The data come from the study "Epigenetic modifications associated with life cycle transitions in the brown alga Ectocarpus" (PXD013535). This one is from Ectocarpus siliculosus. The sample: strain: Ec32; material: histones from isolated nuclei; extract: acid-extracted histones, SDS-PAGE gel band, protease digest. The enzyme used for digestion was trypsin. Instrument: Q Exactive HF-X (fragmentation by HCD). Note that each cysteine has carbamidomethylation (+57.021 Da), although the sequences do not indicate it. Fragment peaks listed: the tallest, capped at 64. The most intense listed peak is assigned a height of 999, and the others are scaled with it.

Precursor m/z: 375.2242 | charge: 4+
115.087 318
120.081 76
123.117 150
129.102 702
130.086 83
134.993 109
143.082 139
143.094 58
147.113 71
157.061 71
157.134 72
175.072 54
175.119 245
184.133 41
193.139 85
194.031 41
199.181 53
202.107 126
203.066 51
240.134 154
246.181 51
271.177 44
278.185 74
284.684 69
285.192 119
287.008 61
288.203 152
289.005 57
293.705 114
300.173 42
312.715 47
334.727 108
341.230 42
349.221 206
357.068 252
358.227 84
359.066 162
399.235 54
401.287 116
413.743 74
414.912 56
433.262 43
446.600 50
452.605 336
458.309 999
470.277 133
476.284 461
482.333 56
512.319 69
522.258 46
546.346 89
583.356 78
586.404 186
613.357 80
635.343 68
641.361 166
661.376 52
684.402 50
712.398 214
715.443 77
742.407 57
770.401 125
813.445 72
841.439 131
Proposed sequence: AAIRELEEKGLIR
Est. probability: 99%
Modified residues: none; Molecular formula: C65H116N20O20; Mass error: +0.1 ppm; Bond coverage: 9 of 12; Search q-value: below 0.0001; Source protein: 40S ribosomal protein S25 (Esi_0090_0028, D8LTW6); Location: 79-91; Precursor neutral mass: 1496.868 Da; Residues the ladder does not order: R4-E7
Matched peaks:
a2 115.087
b2 143.082
y1 175.119
y2-NH3 271.177
y5-NH3++ 285.192
y2 288.203
y5++ 293.705
internal-AIR 341.230
y6-H2O++ 349.221
y6++ 358.227
internal-IRE 399.235
y3 401.287
y7-H2O++ 413.743
y10+++ 414.912
y11+++ 452.605
y4 458.309
y12+++ 476.284
internal-IREL 512.319
y5 586.404
y6 715.443